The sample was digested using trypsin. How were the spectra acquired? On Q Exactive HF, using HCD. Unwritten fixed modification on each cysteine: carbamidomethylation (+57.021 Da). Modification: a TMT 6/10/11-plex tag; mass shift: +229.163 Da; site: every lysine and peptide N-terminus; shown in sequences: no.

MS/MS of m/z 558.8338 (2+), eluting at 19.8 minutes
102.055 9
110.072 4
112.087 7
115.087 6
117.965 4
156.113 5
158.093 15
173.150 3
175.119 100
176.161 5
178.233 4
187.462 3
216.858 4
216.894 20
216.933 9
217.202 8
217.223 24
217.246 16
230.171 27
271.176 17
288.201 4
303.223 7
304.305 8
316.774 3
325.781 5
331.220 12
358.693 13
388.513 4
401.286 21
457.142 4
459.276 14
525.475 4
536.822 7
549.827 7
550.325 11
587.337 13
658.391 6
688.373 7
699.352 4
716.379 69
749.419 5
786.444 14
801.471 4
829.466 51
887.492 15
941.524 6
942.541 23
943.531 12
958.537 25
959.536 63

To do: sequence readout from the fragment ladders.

Precursor (2+) at m/z 558.8338: neutral mass 1115.653 Da.

y ladder as read from the C-terminus, with water plus a proton (19.018) as the base:
y1 175.119: +156.101 = R
y2 288.201: +113.082 = L/I
y3 401.286: +113.085 = L/I
y5 658.391: +257.105 = maybe A + W, or E + Q; order not shown
y6 786.444: +128.053 = Q
Gap from the last y ion to MH+: 330.22 = T with the terminal +229.16

b series (read from the N-terminus; start 1.007, a proton):
b1 331.220: +330.213 = T with the terminal +229.16
b2 459.276: +128.056 = Q
b3 587.337: +128.061 = Q
b4 716.379: +129.042 = E
b5 829.466: +113.087 = L/I
b6 942.541: +113.075 = L/I
Last b -> MH+ - H2O (whole peptide): 156.11 = R

The peptide in the match is TQQEILR, at 1115.650 Da by calculation. These steps cannot tell L from I.

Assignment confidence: 95%
Annotated peaks: 175.119 -> y_1; 288.201 -> y_2; 401.286 -> y_3; 658.391 -> y_5; 786.444 -> y_6; 331.220 -> b_1; 459.276 -> b_2; 587.337 -> b_3; 716.379 -> b_4; 829.466 -> b_5; 942.541 -> b_6; 158.093 -> y_1-NH3; 271.176 -> y_2-NH3; 699.352 -> b_4-NH3; 303.223 -> a_1; 801.471 -> a_5; 549.827 -> prec-H2O²⁺; 550.325 -> prec-NH3²⁺; 102.055 -> immonium E; 112.087 -> immonium R-NH3; 230.171 -> cleaved tag